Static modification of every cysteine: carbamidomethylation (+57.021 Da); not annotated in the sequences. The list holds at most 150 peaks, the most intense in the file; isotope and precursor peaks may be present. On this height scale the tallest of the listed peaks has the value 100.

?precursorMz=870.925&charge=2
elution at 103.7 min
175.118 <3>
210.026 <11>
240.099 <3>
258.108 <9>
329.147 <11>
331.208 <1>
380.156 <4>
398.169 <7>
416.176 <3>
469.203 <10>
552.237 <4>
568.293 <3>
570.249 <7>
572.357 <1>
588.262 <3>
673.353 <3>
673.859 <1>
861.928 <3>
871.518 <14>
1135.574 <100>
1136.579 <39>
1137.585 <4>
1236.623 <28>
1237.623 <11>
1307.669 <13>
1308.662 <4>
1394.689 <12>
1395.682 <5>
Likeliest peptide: SSTASATPSSYEQLGVR
Certainty: 90%
Chemical formula: C72H117N21O29 | Theoretical neutral mass: 1739.8326 Da | Share of listed intensity explained: 80% | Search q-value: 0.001 | Taxon: Pseudomonas putida | Neutral mass: 1739.835 Da | Residues the ladder does not order: S1-A4, P8-E12, Q13-L14, G15-V16
Labelled peaks: 175.118 (y(1)), 258.108 (b(3)-18), 329.147 (b(4)-18), 331.208 (y(3)), 416.176 (b(5)-18), 568.293 (y(10)^2+), 572.357 (y(5)), 588.262 (b(7)-18), 861.928 (prec-18^2+), 1135.574 (y(10)), 1136.579 (y(10) iso1), 1137.585 (y(10) iso2), 1236.623 (y(11)), 1237.623 (y(11) iso1), 1307.669 (y(12)), 1308.662 (y(12) iso1), 1394.689 (y(13)), 1395.682 (y(13) iso1)

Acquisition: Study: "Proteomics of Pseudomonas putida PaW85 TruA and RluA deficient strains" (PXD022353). The material is from Pseudomonas putida KT2440. Experimental condition: strain: PaW85 (KT2440 isogenic); material: whole cells; genotype: wild type; medium: M9 glucose + casamino acids; time: mid-log phase. Cleaved with trypsin. Run on LTQ Orbitrap XL.